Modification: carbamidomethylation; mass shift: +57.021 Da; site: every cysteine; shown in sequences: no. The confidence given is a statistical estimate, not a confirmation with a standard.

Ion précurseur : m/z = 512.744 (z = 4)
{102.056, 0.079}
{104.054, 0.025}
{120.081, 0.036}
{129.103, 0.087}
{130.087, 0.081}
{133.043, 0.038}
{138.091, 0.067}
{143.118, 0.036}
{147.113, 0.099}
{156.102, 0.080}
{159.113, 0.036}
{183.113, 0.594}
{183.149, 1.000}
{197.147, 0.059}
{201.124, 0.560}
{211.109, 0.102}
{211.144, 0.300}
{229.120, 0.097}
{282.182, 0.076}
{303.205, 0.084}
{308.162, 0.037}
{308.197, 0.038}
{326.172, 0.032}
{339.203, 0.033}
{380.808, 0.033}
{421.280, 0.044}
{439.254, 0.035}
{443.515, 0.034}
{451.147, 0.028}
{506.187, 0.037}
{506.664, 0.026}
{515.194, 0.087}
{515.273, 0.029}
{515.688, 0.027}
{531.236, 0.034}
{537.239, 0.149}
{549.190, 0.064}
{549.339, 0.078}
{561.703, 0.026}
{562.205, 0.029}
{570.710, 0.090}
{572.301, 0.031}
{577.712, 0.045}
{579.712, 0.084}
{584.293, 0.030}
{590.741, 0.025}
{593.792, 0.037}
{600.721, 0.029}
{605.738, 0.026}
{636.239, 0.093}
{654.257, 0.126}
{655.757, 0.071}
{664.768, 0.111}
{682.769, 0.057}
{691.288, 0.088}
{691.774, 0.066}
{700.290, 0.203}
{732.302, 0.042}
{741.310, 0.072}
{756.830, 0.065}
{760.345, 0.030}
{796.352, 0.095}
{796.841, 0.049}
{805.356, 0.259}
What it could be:
1) EVPLPIAGIEAGMCGPDGVK plus a potassium ion in place of a proton (+37.956 Da), site not determined (confidence 90%)
Protein match: Hemopexin (hpxb, A0A1S3MVQ2)
Position in protein: 384-403
Organism: Salmo salar
Peak assignments: 201.124 -> a2, 805.356 -> y16(2+), 700.290 -> y14(2+), 664.768 -> y13(2+), 211.109 -> b2-H2O, 147.113 -> y1, 229.120 -> b2, 796.352 -> y16-H2O(2+), 570.710 -> y11-H2O(2+), 691.288 -> y14-H2O(2+), 129.103 -> y1-H2O, 579.712 -> y11(2+), 303.205 -> y3, 130.087 -> y1-NH3, 102.056 -> a1, 549.339 -> int(PLPIAG), 282.182 -> int(PIA), 655.757 -> y13-H2O(2+), 691.774 -> y14-NH3(2+), 756.830 -> y15(2+), 796.841 -> y16-NH3(2+), 421.280 -> int(PLPI), 133.043 -> Imm-C(cam), 308.197 -> int(PLP), 308.162 -> b3-H2O, 439.254 -> b4, 339.203 -> int(PIAG), 326.172 -> b3, 572.301 -> y6, 515.273 -> y5, 104.054 -> Imm-M

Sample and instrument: Sample: Salmo salar. Naive Atlantic salmon were challenged with the amoeba Paramoeba perurans, the cause of amoebic gill disease, and gill and serum were sampled from unchallenged controls and at 2, 3, 4, 7, 9, 11 and 14 days post-inoculation (four fish per timepoint). Label-free proteomics compared each timepoint with naive controls to characterise the early host immune response. This deposit holds serum runs only. Conditions of this sample: material: blood serum. The enzyme used for digestion was trypsin. Which instrument and fragmentation? Q Exactive and HCD.